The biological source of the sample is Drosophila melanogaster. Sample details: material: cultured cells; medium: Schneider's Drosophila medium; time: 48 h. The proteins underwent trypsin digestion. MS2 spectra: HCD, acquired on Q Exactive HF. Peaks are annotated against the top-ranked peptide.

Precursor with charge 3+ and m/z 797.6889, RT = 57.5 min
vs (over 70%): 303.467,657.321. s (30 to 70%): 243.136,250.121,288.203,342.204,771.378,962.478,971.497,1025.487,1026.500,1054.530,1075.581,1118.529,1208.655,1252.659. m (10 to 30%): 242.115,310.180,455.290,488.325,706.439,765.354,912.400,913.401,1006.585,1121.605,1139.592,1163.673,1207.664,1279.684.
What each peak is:
250.121  a2
310.180  y2
657.321  y5
771.378  y6
971.497  y8
1054.530  y9-CH4SO
1118.529  y9
Rank 1: NYEENFTFEVM(+15.99)TVNPSYYK, 0.90
PTMs: oxidation on M11 | Precursor mass error: +1.5 ppm | Bond coverage: 5 of 18 | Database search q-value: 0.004 | Precursor neutral mass: 2390.045 Da | Stretches of unproven order: N1-V10, T12-V13, P15-Y17, Y18-K19